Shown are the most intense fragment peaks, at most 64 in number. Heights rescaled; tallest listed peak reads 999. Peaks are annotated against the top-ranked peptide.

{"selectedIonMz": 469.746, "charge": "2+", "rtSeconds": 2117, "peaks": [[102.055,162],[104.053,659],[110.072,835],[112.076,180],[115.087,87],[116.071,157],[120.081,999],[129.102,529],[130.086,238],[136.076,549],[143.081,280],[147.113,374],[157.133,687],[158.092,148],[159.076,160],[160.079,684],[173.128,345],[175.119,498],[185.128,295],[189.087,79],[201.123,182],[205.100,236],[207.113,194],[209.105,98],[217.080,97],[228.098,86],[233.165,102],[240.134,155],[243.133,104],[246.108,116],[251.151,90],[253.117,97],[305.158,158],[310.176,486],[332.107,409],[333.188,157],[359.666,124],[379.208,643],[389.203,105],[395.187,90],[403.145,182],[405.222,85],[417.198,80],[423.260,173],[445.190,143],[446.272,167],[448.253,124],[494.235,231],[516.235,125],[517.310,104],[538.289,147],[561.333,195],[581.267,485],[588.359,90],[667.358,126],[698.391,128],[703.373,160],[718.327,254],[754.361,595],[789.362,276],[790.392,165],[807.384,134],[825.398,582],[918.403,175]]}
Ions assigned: y1 +K 147.113, y2 +Y 310.176, y3 +L 423.260, y4 +D 538.289, y6 +SE 754.361, y7 +A 825.398, b2 +IA 185.128, b5 +SED 516.235, y1-H2O 129.102, y1-NH3 130.086, y7-H2O 807.384, a2 157.133, int SED 332.107, int ASED 403.145, int SEDL 445.190, immonium E 102.055, immonium Y 136.076
Assignment: IASEDLYK
ID confidence: almost certain, 99%
PTMs: none
Molecular formula: C42H67N9O15
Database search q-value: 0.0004
Stretches of unproven order: S3-E4

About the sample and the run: Taxon: Drosophila melanogaster. Digested with trypsin. Acquisition details: instrument Q Exactive, fragmentation HCD.